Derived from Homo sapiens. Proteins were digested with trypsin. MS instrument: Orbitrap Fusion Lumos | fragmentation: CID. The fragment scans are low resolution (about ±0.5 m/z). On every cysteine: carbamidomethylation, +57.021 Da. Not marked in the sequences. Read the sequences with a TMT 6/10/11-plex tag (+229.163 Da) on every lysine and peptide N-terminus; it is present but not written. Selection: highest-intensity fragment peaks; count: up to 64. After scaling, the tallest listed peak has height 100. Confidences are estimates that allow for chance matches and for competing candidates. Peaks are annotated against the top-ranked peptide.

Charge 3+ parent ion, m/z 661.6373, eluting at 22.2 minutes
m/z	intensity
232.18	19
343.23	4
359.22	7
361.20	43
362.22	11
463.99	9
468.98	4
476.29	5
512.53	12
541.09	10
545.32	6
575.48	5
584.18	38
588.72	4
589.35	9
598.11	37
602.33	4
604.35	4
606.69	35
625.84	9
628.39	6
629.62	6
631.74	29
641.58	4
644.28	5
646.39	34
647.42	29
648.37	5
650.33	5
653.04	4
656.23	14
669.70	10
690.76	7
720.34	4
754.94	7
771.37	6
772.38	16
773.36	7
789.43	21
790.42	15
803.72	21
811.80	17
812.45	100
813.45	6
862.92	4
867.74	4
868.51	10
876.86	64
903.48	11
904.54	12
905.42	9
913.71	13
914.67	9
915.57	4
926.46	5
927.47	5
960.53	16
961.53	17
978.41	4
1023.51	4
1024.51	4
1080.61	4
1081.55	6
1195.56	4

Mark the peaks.
232.18 y2 +GR, 361.20 y3 +E, 476.29 y4 +D, 604.35 y5 +Q, 789.43 y7 +QG, 926.46 y8 +H, 463.99 y8^2, 1023.51 y9 +P, 512.53 y9^2, 1080.61 y10 +G, 541.09 y10^2, 669.70 y12^2 +PC, 359.22 b1 +E, 545.32 b2 +W, 646.39 b3 +T, 903.48 b5 +PC, 960.53 b6 +G, 598.11 b8^2 +PH, 811.80 b12^2, 876.86 b13^2 +E, 343.23 y3-18, 644.28 y6-17, 771.37 y7-18, 772.38 y7-17, 628.39 b3-18, 362.22 y3 M+1, 773.36 y7-17 M+1

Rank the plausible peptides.
EWTPCGPHQGQDEGR
Posterior probability: 0.99